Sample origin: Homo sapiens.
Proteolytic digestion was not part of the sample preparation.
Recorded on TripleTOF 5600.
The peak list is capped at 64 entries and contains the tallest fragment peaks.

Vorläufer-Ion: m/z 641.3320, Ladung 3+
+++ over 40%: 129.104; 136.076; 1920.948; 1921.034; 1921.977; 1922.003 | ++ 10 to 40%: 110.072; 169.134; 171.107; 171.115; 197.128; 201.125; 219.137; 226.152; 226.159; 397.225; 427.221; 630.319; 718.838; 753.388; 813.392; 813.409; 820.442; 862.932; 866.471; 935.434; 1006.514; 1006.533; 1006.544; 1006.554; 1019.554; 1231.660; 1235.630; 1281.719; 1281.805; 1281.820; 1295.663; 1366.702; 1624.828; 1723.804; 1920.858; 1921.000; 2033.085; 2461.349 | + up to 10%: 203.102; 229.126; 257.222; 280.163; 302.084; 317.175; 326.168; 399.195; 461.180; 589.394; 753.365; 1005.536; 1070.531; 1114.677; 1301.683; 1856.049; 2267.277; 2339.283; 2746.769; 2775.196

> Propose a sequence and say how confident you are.
TPVEEAPKGM[Oxidation]LARGSYSI (confidence 0.99)

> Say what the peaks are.
- y2, 219.137
- y7, 753.388
- y8, 866.471
- y10, 1070.531
- y12, 1295.663
- y13, 1366.702
- y15, 1624.828
- y16, 1723.804
- b4, 427.221
- y2-H2O, 201.125
- y10-CH4SO, 1006.533
- b3-H2O, 280.163
- b14-NH3²⁺, 718.838
- a2, 171.115
- prec, 1921.977
- int. PVE, 326.168
- imm(Y), 136.076